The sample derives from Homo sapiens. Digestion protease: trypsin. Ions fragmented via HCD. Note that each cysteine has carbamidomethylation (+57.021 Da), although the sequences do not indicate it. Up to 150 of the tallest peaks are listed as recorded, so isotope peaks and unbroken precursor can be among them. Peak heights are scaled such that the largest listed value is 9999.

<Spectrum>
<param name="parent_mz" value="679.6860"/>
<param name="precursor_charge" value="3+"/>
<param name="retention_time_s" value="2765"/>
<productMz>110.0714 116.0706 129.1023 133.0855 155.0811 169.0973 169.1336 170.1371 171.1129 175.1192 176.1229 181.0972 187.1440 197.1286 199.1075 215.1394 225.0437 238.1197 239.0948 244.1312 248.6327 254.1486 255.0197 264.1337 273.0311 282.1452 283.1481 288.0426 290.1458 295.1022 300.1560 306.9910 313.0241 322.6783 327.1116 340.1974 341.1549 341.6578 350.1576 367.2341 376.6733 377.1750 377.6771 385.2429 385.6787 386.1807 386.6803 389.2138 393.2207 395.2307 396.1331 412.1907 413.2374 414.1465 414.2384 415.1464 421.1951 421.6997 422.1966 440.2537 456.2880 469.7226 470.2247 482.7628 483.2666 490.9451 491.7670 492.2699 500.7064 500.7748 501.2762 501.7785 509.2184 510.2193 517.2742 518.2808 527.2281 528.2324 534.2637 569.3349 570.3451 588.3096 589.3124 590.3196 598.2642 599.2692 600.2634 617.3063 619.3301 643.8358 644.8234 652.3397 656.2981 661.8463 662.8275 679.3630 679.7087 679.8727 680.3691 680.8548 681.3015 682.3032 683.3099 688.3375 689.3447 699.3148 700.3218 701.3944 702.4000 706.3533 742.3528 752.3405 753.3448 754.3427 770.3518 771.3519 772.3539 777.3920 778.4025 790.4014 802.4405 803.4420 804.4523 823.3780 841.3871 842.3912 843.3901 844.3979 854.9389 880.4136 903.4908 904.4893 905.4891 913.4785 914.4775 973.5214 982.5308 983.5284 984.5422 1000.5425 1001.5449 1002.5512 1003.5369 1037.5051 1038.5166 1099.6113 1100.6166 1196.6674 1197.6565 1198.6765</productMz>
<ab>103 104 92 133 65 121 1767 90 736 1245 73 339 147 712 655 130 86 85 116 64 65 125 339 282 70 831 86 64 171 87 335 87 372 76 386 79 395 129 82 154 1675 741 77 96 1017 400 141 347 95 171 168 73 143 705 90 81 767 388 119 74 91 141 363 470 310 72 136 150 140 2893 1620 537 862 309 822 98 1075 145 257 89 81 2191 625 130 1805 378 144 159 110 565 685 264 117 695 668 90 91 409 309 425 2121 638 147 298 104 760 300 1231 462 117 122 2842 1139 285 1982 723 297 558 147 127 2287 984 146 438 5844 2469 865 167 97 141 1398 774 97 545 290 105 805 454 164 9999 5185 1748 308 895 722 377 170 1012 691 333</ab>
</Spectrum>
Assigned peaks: 175.1192 y1 +R | 290.1458 y2 +D | 389.2138 y3 +V | 517.2742 y4 +Q | 588.3096 y5 +A | 701.3944 y6 +L | 802.4405 y7 +T | 903.4908 y8 +T | 1000.5425 y9 +P | 500.7748 y9^2 | 1099.6113 y10 +V | 1196.6674 y11 +P | 327.1116 b2 +(ac)-M(ox)H | 414.1465 b3 +S | 527.2281 b4 +L | 598.2642 b5 +A | 699.3148 b6 +T | 350.1576 b6^2 | 770.3518 b7 +A | 385.6787 b7^2 | 841.3871 b8 +A | 421.1951 b8^2 | 469.7226 b9^2 +P | 1037.5051 b10 +V | 982.5308 y9-18 | 491.7670 y9-18^2 | 396.1331 b3-18 | 509.2184 b4-18 | 534.2637 b5-64 | 681.3015 b6-18 | 341.1549 b6-18^2 | 706.3533 b7-64 | 752.3405 b7-18 | 376.6733 b7-18^2 | 777.3920 b8-64 | 823.3780 b8-18 | 412.1907 b8-18^2 | 742.3528 a7 | 169.0973 internal AP | 169.1336 internal PV-28 | 171.1129 internal PT-28 | 181.0972 internal PT-18 | 187.1440 internal TL-28 | 197.1286 internal PV | 199.1075 internal PT | 215.1394 internal TL | 244.1312 internal ATA | 282.1452 internal PTT-18 | 300.1560 internal PTT | 395.2307 internal PVPT | 413.2374 internal PTTL | 110.0714 imm(H) | 170.1371 internal PV-28 iso1 | 176.1229 y1 iso1 | 283.1481 internal PTT-18 iso1 | 341.6578 b6-18^2 iso1 | 377.1750 b7-18^2 iso1 | 377.6771 b7-18^2 iso2 | 386.1807 b7^2 iso1 | 386.6803 b7^2 iso2 | 415.1464 b3 iso1 | 421.6997 b8^2 iso1 | 492.2699 y9-18^2 iso1 | 501.2762 y9^2 iso1 | 501.7785 y9^2 iso2 | 510.2193 b4-18 iso1 | 518.2808 y4 iso1 | 528.2324 b4 iso1 | 589.3124 y5 iso1 | 590.3196 y5 iso2 | 599.2692 b5 iso1 | 682.3032 b6-18 iso1 | 683.3099 b6-18 iso2 | 700.3218 b6 iso1 | 702.4000 y6 iso1 | 753.3448 b7-18 iso1 | 754.3427 b7-18 iso2 | 771.3519 b7 iso1 | 772.3539 b7 iso2 | 778.4025 b8-64 iso1 | 803.4420 y7 iso1 | 804.4523 y7 iso2 | 842.3912 b8 iso1 | 843.3901 b8 iso2 | 844.3979 b8 iso3 | 904.4893 y8 iso1 | 905.4891 y8 iso2 | 983.5284 y9-18 iso1 | 1001.5449 y9 iso1 | 1002.5512 y9 iso2 | 1038.5166 b10 iso1 | 1100.6166 y10 iso1
First choice: (ac)-M(ox)HSLATAAPVPTTLAQVDR [99%]
Monoisotopic mass: 2036.0361 Da
Precursor mass error: +0.0 ppm
Bond coverage: 17 of 18
Protein: CCR4-NOT transcription complex subunit 9 (CNOT9, Q92600)
Location: 1-19
Neutral mass: 2036.036 Da
Stretches of unproven order: M1-H2